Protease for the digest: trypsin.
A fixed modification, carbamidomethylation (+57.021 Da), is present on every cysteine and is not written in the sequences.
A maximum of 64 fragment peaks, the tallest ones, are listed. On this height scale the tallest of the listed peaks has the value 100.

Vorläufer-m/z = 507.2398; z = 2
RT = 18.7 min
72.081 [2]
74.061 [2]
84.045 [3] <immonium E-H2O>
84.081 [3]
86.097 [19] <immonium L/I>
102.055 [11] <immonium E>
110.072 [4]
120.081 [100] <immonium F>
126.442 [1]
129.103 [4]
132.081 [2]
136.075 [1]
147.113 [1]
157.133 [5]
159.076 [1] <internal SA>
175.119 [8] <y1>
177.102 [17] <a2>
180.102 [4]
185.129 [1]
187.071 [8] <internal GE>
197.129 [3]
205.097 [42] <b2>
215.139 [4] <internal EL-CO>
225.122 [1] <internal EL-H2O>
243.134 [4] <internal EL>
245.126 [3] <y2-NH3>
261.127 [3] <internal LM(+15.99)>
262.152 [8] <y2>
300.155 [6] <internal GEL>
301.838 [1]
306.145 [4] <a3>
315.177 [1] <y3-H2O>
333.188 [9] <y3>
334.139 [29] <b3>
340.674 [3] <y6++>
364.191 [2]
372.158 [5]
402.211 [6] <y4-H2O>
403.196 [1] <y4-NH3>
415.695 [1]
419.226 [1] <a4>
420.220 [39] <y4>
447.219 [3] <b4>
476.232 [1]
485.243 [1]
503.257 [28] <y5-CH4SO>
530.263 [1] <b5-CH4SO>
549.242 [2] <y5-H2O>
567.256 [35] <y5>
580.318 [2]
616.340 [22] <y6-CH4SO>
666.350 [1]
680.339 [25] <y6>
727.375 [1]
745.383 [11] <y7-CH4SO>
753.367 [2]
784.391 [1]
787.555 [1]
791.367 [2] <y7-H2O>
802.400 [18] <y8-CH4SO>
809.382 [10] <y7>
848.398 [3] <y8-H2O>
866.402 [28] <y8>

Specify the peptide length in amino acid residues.
The peptide is 9 residues long.

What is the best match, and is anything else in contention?
FGELM(+15.99)SASR
Estimated probability: 0.99

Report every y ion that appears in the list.
y1, y2, y3, y4, y5, y6, y7 and y8.

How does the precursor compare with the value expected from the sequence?
The error is +0.3 ppm relative to the theoretical m/z of 507.2397.

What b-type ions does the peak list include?
b2, b3 and b4.

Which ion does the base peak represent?
The ion at m/z 120.081 is immonium F, corresponding to the immonium ion of phenylalanine.